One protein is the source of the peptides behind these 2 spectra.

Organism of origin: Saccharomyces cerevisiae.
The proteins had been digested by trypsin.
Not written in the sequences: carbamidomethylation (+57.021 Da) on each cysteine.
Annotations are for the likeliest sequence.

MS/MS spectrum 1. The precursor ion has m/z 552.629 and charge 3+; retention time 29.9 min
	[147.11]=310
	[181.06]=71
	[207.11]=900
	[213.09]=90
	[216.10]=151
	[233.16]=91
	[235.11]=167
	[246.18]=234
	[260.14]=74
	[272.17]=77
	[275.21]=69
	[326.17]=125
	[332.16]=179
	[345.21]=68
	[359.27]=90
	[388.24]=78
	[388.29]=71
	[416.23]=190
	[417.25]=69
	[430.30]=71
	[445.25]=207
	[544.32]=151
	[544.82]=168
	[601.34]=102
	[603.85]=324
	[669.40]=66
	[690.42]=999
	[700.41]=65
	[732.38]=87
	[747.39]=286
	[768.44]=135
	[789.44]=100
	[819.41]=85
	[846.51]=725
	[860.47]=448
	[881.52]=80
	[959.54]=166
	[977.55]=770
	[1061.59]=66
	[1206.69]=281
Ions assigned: 147.11 y1 +K | 275.21 y2 +K | 388.29 y3 +L | 768.44 y6 +HQD | 881.52 y7 +L | 1206.69 y10 +PDL | 603.85 y10^2 | 235.11 b2 +SF | 207.11 a2 | 326.17 int PDL
Match: SFSQPDLLHQDLKK (prob. 99%)

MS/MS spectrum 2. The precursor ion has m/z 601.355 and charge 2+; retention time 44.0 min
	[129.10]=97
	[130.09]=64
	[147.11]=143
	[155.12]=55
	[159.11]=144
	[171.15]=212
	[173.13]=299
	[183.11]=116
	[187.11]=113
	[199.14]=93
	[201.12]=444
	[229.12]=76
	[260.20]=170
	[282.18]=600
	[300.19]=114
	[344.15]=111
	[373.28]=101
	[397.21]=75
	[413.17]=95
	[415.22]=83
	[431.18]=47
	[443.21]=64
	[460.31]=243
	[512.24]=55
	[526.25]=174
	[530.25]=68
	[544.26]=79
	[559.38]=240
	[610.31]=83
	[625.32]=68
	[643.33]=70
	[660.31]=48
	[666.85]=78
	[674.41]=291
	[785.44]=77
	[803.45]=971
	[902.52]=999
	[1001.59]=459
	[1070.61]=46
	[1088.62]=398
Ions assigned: 147.11 y1 +K | 260.20 y2 +L | 373.28 y3 +L | 460.31 y4 +S | 559.38 y5 +V | 674.41 y6 +D | 803.45 y7 +E | 902.52 y8 +V | 1001.59 y9 +V | 1088.62 y10 +S | 201.12 b2 +LS | 300.19 b3 +V | 643.33 b6 +VED | 129.10 y1-H2O | 130.09 y1-NH3 | 785.44 y7-H2O | 1070.61 y10-H2O | 183.11 b2-H2O | 282.18 b3-H2O | 625.32 b6-H2O | 173.13 a2 | 159.11 int SV-CO | 171.15 int VV-CO | 187.11 int SV | 199.14 int VV | 229.12 int VE | 344.15 int VED | 415.22 int SVVE | 431.18 int EDVS | 443.21 int VVED
Match: LSVVEDVSLLK (prob. 99%)

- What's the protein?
  Sulfite reductase [NADPH] flavoprotein component (MET10, P39692).

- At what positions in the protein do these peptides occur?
  SFSQPDLLHQDLKK (45-58), LSVVEDVSLLK (439-449).

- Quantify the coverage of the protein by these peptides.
  25 of 1035 residues (2%).